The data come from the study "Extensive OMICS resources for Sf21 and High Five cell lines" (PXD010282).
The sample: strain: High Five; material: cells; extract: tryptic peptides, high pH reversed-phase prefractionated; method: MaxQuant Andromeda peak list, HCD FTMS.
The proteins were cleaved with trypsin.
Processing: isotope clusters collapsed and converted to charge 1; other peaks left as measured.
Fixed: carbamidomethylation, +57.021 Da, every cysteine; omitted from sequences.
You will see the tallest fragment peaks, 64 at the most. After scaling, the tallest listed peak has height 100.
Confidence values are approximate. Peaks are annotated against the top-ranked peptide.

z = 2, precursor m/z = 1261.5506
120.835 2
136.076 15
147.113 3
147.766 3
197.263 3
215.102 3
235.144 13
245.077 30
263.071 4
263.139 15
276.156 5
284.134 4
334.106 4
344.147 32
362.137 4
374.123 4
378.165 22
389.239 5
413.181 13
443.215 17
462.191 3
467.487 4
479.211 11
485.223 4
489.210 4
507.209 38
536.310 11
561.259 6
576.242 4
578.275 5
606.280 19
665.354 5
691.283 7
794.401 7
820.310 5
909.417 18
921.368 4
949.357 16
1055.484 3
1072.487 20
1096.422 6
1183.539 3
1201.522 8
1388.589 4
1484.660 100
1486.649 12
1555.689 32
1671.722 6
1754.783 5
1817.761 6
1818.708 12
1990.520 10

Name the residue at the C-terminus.
Lysine, symbol K.

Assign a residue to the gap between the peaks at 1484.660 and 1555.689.
That is a gap of 71.029, so it matches alanine (A) (residue mass 71.037).

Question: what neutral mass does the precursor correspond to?
Subtract 1.00728 from the m/z and multiply the result by 2: 2521.087 Da.

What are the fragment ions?
1484.66: y11; 507.21: b4; 344.15: internal VDE; 1555.69: y12; 245.08: internal DE; 378.17: b3; 1072.49: y8; 606.28: b5; 909.42: y7; 443.22: internal VDEV; 136.08: Y immonium; 263.14: b2; 235.14: a2; 413.18: internal PWE; 479.21: a4; 536.31: y4; 1201.52: y9; 794.40: y6; 1817.76: y14; 665.35: y5; 389.24: y3; 276.16: y2; 374.12: internal DEE; 263.07: internal M[Oxidation]D; 362.14: internal VM[Oxidation]D; 334.11: internal M[Oxidation]DA; 1183.54: y9-H2O; 147.11: y1; 215.10: internal VD

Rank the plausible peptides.
1) YVDEVVM[Oxidation]DAPWEYDEEFLEK, 0.99

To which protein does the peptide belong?
choline-phosphate cytidylyltransferase (LOC113507902, A0A7E5X0E6, Trichoplusia ni), residues 151 to 170.

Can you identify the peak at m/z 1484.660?
m/z 1484.660 is labelled y11, which refers to the last 11 residues (PWEYDEEFLEK), charge 1+.